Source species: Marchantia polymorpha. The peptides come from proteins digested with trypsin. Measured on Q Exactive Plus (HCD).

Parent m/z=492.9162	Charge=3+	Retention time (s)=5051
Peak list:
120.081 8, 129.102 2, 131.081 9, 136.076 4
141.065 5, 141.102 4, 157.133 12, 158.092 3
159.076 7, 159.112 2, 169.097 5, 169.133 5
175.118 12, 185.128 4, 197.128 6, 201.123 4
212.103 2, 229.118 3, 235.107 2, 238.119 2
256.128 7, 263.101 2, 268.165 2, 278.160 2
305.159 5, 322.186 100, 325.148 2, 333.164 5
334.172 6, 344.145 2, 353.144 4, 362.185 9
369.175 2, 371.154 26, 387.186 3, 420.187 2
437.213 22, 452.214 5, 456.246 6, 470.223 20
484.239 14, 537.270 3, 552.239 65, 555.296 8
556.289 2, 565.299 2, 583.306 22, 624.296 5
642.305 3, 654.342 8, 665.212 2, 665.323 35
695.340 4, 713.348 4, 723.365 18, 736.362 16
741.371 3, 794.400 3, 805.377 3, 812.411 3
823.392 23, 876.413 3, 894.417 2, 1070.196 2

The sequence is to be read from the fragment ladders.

For precursor m/z 492.9162 and charge 3+: neutral mass 1475.727 Da.

For the y series, read from the C-terminus and start from water plus a proton (19.018):
y1 175.118: +156.100 = R
y2 322.186: +147.068 = F
y3 437.213: +115.027 = D
y4 552.239: +115.026 = D
y5 665.323: +113.084 = L/I
y6 736.362: +71.039 = A
y7 823.392: +87.030 = S
The last y ion falls 653.34 short of MH+, which corresponds to unidentified residues

b ions: N-terminus first, starting mass one proton (1.007):
b2 197.128: +196.121 = a gap consistent with P + V
b3 268.165: +71.037 = A
b5 470.223: +202.058 = a gap consistent with A + M, or D + S
b6 583.306: +113.083 = L/I
b7 654.342: +71.036 = A
b8 741.371: +87.029 = S
b9 812.411: +71.040 = A

Sequence with mass gaps: <gap 196.121>A<gap 202.058>LASALDDFR. L stands for leucine or isoleucine, which have the same mass.

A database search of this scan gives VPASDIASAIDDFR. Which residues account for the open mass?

Gap 196.121 -> VP (196.121)
Gap 202.058 -> SD (202.059)
Peptide mass: 1475.726 Da (calculated).

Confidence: 99%
Peaks accounted for: 120.081 is immonium F, 131.081 is internal AS-CO, 141.065 is internal AS-H2O, 141.102 is internal PA-CO, 157.133 is internal IA-CO, 158.092 is y1-NH3+, 159.076 is internal AS, 169.097 is internal PA, 169.133 is a2+, 175.118 is y1+, 185.128 is internal IA, 197.128 is b2+, 201.123 is internal DI-CO, 229.118 is internal DI, 235.107 is internal DF-CO, 238.119 is internal PAS-H2O, 256.128 is internal PAS, 263.101 is internal DF, 268.165 is b3+, 305.159 is y2-NH3+, 322.186 is y2+, 333.164 is y5++, 344.145 is internal IDD, 371.154 is internal PASD, 387.186 is internal ASDI, 420.187 is y3-NH3+, 437.213 is y3+, 452.214 is b5-H2O+, 470.223 is b5+, 484.239 is internal PASDI, 552.239 is y4+, 565.299 is b6-H2O+, 583.306 is b6+, 654.342 is b7+, 665.323 is y5+, 723.365 is b8-H2O+, 736.362 is y6+, 741.371 is b8+, 794.400 is b9-H2O+, 805.377 is y7-H2O+, 812.411 is b9+, 823.392 is y7+, 876.413 is y8-H2O+